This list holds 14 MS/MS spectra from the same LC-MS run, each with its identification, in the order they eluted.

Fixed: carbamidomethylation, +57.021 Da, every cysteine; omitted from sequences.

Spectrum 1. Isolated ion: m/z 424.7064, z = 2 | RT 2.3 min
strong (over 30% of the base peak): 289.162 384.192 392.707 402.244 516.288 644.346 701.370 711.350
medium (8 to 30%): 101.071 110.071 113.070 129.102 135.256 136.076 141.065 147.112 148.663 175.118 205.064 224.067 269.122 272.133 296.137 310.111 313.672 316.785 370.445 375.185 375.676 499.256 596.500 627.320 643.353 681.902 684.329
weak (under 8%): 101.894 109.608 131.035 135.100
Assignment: M(ox)GQNLNR (high)
Interpreted peaks: 101.071 [immonium Q] | 141.065 [b2-CH4SO] | 175.118 [y1] | 205.064 [b2] | 269.122 [b3-CH4SO] | 272.133 [y2-NH3] | 289.162 [y2] | 392.707 [precursor-CH4SO++] | 402.244 [y3] | 499.256 [y4-NH3] | 516.288 [y4] | 627.320 [y5-NH3] | 644.346 [y5] | 701.370 [y6]

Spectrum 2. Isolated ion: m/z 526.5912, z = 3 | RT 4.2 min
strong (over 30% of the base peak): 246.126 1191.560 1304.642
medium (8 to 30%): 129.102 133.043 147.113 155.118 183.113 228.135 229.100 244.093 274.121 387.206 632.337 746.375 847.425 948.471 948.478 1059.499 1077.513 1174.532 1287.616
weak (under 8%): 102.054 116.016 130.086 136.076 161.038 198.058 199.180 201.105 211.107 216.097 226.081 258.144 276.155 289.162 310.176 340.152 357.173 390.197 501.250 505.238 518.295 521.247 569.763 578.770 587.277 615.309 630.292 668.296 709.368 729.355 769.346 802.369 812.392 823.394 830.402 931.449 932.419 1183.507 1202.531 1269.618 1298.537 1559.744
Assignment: CLLNETTNNKNEK (high)
Interpreted peaks: 102.054 [immonium E] | 129.102 [y1-H2O] | 130.086 [y1-NH3] | 133.043 [a1] | 147.113 [y1] | 216.097 [internal TN] | 226.081 [internal NE-H2O] | 228.135 [internal LN] | 244.093 [internal NE] | 246.126 [a2] | 258.144 [y2-H2O] | 274.121 [b2] | 276.155 [y2] | 387.206 [b3] | 390.197 [y3] | 501.250 [b4] | 518.295 [y4] | 587.277 [y10-H2O++] | 615.309 [y5-NH3] | 630.292 [b5] | 632.337 [y5] | 709.368 [y12++] | 729.355 [y6-NH3] | 746.375 [y6] | 830.402 [y7-NH3] | 847.425 [y7] | 931.449 [y8-NH3] | 948.471 [y8] | 1059.499 [y9-H2O] | 1077.513 [y9] | 1174.532 [y10-NH3] | 1191.560 [y10] | 1287.616 [y11-NH3] | 1304.642 [y11]

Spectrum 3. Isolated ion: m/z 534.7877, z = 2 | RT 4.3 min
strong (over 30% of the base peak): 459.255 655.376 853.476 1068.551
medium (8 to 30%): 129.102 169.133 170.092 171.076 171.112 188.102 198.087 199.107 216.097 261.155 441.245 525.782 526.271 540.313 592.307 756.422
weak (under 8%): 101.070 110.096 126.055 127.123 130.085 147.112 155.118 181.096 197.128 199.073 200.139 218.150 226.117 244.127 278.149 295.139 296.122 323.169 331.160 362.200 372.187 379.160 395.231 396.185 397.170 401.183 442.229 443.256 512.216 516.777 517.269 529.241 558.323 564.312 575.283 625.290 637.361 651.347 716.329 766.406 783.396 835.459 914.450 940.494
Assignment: QSPTPVPTNK (high)
Interpreted peaks: 101.070 [a1] | 129.102 [y1-H2O] | 130.085 [y1-NH3] | 147.112 [y1] | 169.133 [internal PV-CO] | 171.112 [internal PT-CO] | 181.096 [internal PT-H2O] | 188.102 [a2] | 197.128 [internal PV] | 198.087 [b2-H2O] | 199.073 [b2-NH3] | 199.107 [internal PT] | 216.097 [b2] | 244.127 [y2-NH3] | 261.155 [y2] | 295.139 [b3-H2O] | 296.122 [b3-NH3] | 362.200 [y3] | 395.231 [internal PTPV] | 396.185 [b4-H2O] | 397.170 [b4-NH3] | 441.245 [y4-H2O] | 442.229 [y4-NH3] | 459.255 [y4] | 525.782 [precursor-H2O++] | 526.271 [precursor-NH3++] | 540.313 [y5-H2O] | 558.323 [y5] | 592.307 [b6-H2O] | 637.361 [y6-H2O] | 655.376 [y6] | 756.422 [y7] | 835.459 [y8-H2O] | 853.476 [y8]

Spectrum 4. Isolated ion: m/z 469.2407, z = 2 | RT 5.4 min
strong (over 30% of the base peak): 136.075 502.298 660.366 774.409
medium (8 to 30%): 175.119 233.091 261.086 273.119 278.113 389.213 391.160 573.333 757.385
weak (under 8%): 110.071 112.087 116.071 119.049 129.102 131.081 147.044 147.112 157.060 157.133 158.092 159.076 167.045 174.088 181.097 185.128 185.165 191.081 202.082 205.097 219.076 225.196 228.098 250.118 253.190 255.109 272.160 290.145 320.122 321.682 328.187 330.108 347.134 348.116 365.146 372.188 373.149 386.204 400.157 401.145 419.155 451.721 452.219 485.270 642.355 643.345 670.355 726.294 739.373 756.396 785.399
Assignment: YNSALVDR (high)
Interpreted peaks: 112.087 [immonium R-NH3] | 131.081 [internal SA-CO] | 136.075 [immonium Y] | 157.133 [internal AL-CO] | 158.092 [y1-NH3] | 159.076 [internal SA] | 174.088 [internal NS-CO] | 175.119 [y1] | 185.128 [internal AL] | 202.082 [internal NS] | 250.118 [a2] | 261.086 [b2-NH3] | 272.160 [internal SAL] | 273.119 [y2-NH3] | 278.113 [b2] | 290.145 [y2] | 321.682 [y6-H2O++] | 328.187 [internal LVD] | 347.134 [b3-H2O] | 348.116 [b3-NH3] | 365.146 [b3] | 372.188 [y3-NH3] | 386.204 [internal NSAL] | 389.213 [y3] | 419.155 [b4-NH3] | 485.270 [y4-NH3] | 502.298 [y4] | 573.333 [y5] | 642.355 [y6-H2O] | 643.345 [y6-NH3] | 660.366 [y6] | 756.396 [y7-H2O] | 757.385 [y7-NH3] | 774.409 [y7]

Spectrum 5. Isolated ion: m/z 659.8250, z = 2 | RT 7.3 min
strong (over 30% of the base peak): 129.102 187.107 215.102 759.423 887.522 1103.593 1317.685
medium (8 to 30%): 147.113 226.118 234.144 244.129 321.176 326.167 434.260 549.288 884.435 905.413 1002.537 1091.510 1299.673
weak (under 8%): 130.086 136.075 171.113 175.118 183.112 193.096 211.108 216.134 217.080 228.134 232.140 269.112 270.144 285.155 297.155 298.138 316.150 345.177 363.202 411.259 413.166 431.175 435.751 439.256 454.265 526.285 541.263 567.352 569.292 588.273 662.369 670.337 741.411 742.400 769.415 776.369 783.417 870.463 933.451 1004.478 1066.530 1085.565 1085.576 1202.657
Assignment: INSVEQNDMLR (fairly high)
Interpreted peaks: 175.118 [y1] | 211.108 [b2-NH3] | 228.134 [b2] | 297.155 [b3-H2O] | 298.138 [b3-NH3] | 776.369 [y6] | 905.413 [y7] | 1004.478 [y8] | 1091.510 [y9]
Another precursor seems to contribute: DVTDKPLDLSSK (2+), giving 147.113 [y1] | 215.102 [b2] | 234.144 [y2] | 316.150 [b3] | 321.176 [y3] | 431.175 [b4] | 434.260 [y4] | 549.288 [y5] | 662.369 [y6] | 759.423 [y7] | 884.435 [b8] | 887.522 [y8] | 1002.537 [y9] | 1103.593 [y10] | 1202.657 [y11]

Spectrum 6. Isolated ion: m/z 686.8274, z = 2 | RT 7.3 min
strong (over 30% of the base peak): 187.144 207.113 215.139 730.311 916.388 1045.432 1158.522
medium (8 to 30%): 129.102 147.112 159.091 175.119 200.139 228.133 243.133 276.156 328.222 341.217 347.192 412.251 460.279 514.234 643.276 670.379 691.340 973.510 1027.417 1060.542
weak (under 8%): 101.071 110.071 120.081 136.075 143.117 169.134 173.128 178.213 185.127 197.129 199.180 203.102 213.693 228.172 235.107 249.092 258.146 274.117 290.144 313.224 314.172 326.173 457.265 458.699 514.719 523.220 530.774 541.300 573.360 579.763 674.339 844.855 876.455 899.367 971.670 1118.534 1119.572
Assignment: TIIEWSESHDR (high)
Interpreted peaks: 110.071 [immonium H] | 159.091 [immonium W] | 175.119 [y1] | 187.144 [a2] | 197.129 [b2-H2O] | 215.139 [b2] | 243.133 [internal IE] | 274.117 [internal WS] | 290.144 [y2] | 328.222 [b3] | 457.265 [b4] | 458.699 [y7++] | 514.234 [y4] | 523.220 [y8++] | 579.763 [y9++] | 643.276 [y5] | 730.311 [y6] | 899.367 [y7-NH3] | 916.388 [y7] | 1027.417 [y8-H2O] | 1045.432 [y8] | 1158.522 [y9]

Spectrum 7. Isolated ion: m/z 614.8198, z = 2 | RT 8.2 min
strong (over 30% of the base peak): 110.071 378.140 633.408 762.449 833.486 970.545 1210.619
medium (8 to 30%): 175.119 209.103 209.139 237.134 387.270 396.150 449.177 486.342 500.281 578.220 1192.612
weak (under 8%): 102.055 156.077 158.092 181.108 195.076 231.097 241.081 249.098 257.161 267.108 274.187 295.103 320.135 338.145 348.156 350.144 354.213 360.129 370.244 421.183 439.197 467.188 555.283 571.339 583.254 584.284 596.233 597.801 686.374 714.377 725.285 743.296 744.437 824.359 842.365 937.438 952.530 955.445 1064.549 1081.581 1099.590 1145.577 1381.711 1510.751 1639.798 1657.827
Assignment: EEHAEFVLVR (high)
Interpreted peaks: 102.055 [a1] | 110.071 [immonium H] | 158.092 [y1-NH3] | 175.119 [y1] | 181.108 [internal HA-CO] | 209.103 [internal HA] | 231.097 [a2] | 241.081 [b2-H2O] | 249.098 [internal EH-H2O] | 257.161 [y2-NH3] | 267.108 [internal EH] | 274.187 [y2] | 320.135 [internal EHA-H2O] | 338.145 [internal EHA] | 348.156 [internal AEF] | 370.244 [y3-NH3] | 378.140 [b3-H2O] | 387.270 [y3] | 396.150 [b3] | 449.177 [b4-H2O] | 467.188 [b4] | 486.342 [y4] | 578.220 [b5-H2O] | 596.233 [b5] | 633.408 [y5] | 725.285 [b6-H2O] | 743.296 [b6] | 744.437 [y6-H2O] | 762.449 [y6] | 824.359 [b7-H2O] | 833.486 [y7] | 842.365 [b7] | 937.438 [b8-H2O] | 952.530 [y8-H2O] | 955.445 [b8] | 970.545 [y8] | 1081.581 [y9-H2O] | 1099.590 [y9]

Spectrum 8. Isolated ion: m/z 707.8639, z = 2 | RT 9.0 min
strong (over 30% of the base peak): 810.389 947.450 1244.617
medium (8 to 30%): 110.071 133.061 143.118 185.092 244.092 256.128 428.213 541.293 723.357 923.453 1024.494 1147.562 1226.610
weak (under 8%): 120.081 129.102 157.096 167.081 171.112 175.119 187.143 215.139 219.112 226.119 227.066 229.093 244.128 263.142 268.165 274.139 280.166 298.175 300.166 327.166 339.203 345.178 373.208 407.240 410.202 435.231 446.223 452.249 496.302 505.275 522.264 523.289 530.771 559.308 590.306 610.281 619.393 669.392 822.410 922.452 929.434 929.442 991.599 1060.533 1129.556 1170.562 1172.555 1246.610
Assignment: AVPSLHSLCQFR (high)
Interpreted peaks: 110.071 [immonium H] | 120.081 [immonium F] | 143.118 [a2] | 157.096 [internal PS-CO] | 167.081 [internal PS-H2O] | 171.112 [b2] | 175.119 [y1] | 185.092 [internal PS] | 268.165 [b3] | 280.166 [internal PSL-H2O] | 298.175 [internal PSL] | 435.231 [internal PSLH] | 522.264 [internal PSLHS] | 530.771 [y8++] | 610.281 [y4] | 723.357 [y5] | 810.389 [y6] | 929.442 [y7-H2O] | 947.450 [y7] | 1060.533 [y8] | 1129.556 [y9-H2O] | 1147.562 [y9] | 1226.610 [y10-H2O] | 1244.617 [y10]

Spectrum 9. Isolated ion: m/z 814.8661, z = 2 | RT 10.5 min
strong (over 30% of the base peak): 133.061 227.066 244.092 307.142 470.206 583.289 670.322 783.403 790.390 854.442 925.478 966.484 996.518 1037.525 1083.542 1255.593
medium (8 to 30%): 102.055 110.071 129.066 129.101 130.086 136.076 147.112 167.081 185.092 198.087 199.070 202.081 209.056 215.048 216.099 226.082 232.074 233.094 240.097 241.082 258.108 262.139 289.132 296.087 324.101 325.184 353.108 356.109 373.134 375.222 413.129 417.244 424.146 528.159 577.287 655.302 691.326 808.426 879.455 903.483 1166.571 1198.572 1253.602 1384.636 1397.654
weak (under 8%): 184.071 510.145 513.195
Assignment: ACGSSEASAYLDELR (fairly high)
Interpreted peaks: 102.055 [immonium E] | 136.076 [immonium Y] | 232.074 [b2] | 417.244 [y3] | 808.426 [y6] | 879.455 [y7] | 966.484 [y8] | 1037.525 [y9] | 1166.571 [y10] | 1253.602 [y11] | 1397.654 [y13]
Another precursor seems to contribute: DQEGDSAAALSLYCK (2+), giving 147.112 [y1] | 244.092 [b2] | 307.142 [y2] | 373.134 [b3] | 470.206 [y3] | 583.289 [y4] | 670.322 [y5] | 783.403 [y6] | 854.442 [y7] | 925.478 [y8] | 996.518 [y9] | 1083.542 [y10] | 1198.572 [y11] | 1255.593 [y12] | 1384.636 [y13]

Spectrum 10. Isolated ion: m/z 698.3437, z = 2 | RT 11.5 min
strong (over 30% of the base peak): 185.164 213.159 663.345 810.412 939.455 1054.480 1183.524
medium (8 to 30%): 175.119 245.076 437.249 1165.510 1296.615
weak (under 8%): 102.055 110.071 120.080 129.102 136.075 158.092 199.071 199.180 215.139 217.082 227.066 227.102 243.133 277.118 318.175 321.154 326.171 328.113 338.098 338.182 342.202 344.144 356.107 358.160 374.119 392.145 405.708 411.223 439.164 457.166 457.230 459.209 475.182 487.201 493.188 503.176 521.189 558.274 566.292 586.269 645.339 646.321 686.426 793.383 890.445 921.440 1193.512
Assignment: VLEDEFPEVYR (high)
Interpreted peaks: 102.055 [immonium E] | 120.080 [immonium F] | 136.075 [immonium Y] | 158.092 [y1-NH3] | 175.119 [y1] | 185.164 [a2] | 213.159 [b2] | 215.139 [internal LE-CO] | 217.082 [internal ED-CO] | 227.066 [internal ED-H2O] | 227.102 [internal PE] | 243.133 [internal LE] | 245.076 [internal ED] | 277.118 [internal EF] | 321.154 [y2-NH3] | 326.171 [internal PEV] | 338.182 [y2] | 342.202 [b3] | 356.107 [internal EDE-H2O] | 358.160 [internal LED] | 374.119 [internal EDE] | 392.145 [internal DEF] | 405.708 [y6++] | 437.249 [y3] | 457.230 [b4] | 487.201 [internal LEDE] | 521.189 [internal EDEF] | 558.274 [a5] | 566.292 [y4] | 586.269 [b5] | 645.339 [y5-H2O] | 646.321 [y5-NH3] | 663.345 [y5] | 793.383 [y6-NH3] | 810.412 [y6] | 921.440 [y7-H2O] | 939.455 [y7] | 1054.480 [y8] | 1165.510 [y9-H2O] | 1183.524 [y9] | 1296.615 [y10]

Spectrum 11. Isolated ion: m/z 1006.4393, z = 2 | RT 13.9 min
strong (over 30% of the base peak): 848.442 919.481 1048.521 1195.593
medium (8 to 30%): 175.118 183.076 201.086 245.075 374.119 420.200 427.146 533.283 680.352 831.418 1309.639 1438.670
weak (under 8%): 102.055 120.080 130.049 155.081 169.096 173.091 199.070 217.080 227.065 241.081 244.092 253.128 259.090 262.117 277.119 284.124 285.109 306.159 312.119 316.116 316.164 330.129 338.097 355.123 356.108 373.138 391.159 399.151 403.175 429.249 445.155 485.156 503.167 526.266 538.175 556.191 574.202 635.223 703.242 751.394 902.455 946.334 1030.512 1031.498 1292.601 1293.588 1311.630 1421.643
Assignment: EAEDEENFEAPAFLNMR (high)
Interpreted peaks: 102.055 [a1] | 120.080 [immonium F] | 169.096 [internal AP] | 173.091 [a2] | 175.118 [y1] | 183.076 [b2-H2O] | 201.086 [b2] | 217.080 [internal ED-CO] | 227.065 [internal ED-H2O] | 241.081 [internal EE-H2O] | 244.092 [internal EN] | 245.075 [internal ED] | 259.090 [internal EE] | 262.117 [internal NF] | 277.119 [internal FE] | 306.159 [y2] | 312.119 [b3-H2O] | 316.164 [internal PAF] | 330.129 [b3] | 356.108 [internal EDE-H2O] | 374.119 [internal EDE] | 391.159 [internal ENF] | 403.175 [y3-NH3] | 420.200 [y3] | 427.146 [b4-H2O] | 429.249 [internal PAFL] | 445.155 [b4] | 533.283 [y4] | 556.191 [b5-H2O] | 574.202 [b5] | 680.352 [y5] | 703.242 [b6] | 751.394 [y6] | 831.418 [y7-NH3] | 848.442 [y7] | 902.455 [y8-NH3] | 919.481 [y8] | 946.334 [b8-H2O] | 1030.512 [y9-H2O] | 1031.498 [y9-NH3] | 1048.521 [y9] | 1195.593 [y10] | 1292.601 [y11-NH3] | 1309.639 [y11] | 1421.643 [y12-NH3] | 1438.670 [y12]

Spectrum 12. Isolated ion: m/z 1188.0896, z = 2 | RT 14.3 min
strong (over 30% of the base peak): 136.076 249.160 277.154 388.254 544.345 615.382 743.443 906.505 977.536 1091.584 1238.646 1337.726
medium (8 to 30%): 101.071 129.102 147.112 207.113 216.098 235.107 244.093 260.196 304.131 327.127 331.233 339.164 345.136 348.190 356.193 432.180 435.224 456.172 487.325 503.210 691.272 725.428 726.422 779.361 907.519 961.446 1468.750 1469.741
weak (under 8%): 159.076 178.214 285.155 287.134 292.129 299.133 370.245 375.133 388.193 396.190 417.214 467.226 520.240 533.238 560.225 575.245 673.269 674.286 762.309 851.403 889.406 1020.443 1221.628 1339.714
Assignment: IYASQTDQMVFNAYQAGVGALK (high)
Interpreted peaks: 101.071 [immonium Q] | 129.102 [y1-H2O] | 136.076 [immonium Y] | 147.112 [y1] | 159.076 [internal AS] | 207.113 [internal YA-CO] | 216.098 [internal SQ] | 235.107 [internal YA] | 244.093 [internal DQ] | 249.160 [a2] | 260.196 [y2] | 277.154 [b2] | 285.155 [internal AGVG] | 287.134 [internal ASQ] | 292.129 [internal YQ] | 331.233 [y3] | 348.190 [b3] | 356.193 [internal QAGV] | 370.245 [y4-H2O] | 375.133 [internal DQM] | 388.254 [y4] | 417.214 [b4-H2O] | 435.224 [b4] | 487.325 [y5] | 544.345 [y6] | 615.382 [y7] | 726.422 [y8-NH3] | 743.443 [y8] | 779.361 [b7] | 889.406 [b8-H2O] | 906.505 [y9] | 977.536 [y10] | 1020.443 [b9-H2O] | 1091.584 [y11] | 1221.628 [y12-NH3] | 1238.646 [y12] | 1337.726 [y13] | 1468.750 [y14] | 1469.741 [y14 iso1]

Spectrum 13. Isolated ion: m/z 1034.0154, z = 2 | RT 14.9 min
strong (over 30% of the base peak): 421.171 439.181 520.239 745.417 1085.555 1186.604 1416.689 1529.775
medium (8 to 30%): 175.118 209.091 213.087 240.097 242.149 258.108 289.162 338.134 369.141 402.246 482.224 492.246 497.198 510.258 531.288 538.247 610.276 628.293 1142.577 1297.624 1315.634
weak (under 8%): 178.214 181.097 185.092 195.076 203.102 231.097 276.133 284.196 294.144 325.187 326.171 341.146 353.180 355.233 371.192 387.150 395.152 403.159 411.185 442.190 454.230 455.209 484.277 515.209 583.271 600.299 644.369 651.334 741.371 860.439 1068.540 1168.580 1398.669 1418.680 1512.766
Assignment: (pyro)-QPETVLTETPQDTIELNR (high)
Interpreted peaks: 175.118 [y1] | 181.097 [a2] | 203.102 [internal ET-CO] | 209.091 [b2] | 213.087 [internal ET-H2O] | 231.097 [internal ET] | 289.162 [y2] | 338.134 [b3] | 341.146 [internal PQD] | 402.246 [y3] | 411.185 [a4] | 421.171 [b4-H2O] | 439.181 [b4] | 442.190 [internal TPQD] | 510.258 [a5] | 520.239 [b5-H2O] | 531.288 [y4] | 538.247 [b5] | 644.369 [y5] | 651.334 [b6] | 745.417 [y6] | 860.439 [y7] | 1068.540 [y9-NH3] | 1085.555 [y9] | 1168.580 [y10-H2O] | 1186.604 [y10] | 1297.624 [y11-H2O] | 1315.634 [y11] | 1398.669 [y12-H2O] | 1416.689 [y12] | 1512.766 [y13-NH3] | 1529.775 [y13]

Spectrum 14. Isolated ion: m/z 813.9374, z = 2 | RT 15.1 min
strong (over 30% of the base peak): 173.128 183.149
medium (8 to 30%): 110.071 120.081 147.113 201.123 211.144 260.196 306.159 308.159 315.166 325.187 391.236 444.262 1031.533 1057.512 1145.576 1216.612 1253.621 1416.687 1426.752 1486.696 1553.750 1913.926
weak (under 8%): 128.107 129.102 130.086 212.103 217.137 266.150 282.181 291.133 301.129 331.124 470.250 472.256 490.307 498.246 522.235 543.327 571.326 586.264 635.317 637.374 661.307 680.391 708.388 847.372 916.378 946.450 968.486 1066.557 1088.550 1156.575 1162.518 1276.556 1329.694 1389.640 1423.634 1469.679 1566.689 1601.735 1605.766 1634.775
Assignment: TVPIAGGPWLITDMR (high)
Interpreted peaks: 173.128 [a2] | 201.123 [b2] | 212.103 [internal GGP] | 282.181 [internal PIA] | 306.159 [y2] | 522.235 [y4] | 635.317 [y5] | 1031.533 [y8] | 1088.550 [y9] | 1145.576 [y10] | 1216.612 [y11] | 1329.694 [y12] | 1426.752 [y13]

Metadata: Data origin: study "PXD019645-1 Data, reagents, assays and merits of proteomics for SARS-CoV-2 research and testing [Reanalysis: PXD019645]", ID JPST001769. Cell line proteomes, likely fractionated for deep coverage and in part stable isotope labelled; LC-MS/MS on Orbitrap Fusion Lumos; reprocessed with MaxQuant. For digestion, trypsin was used. The instrument was Orbitrap Fusion Lumos.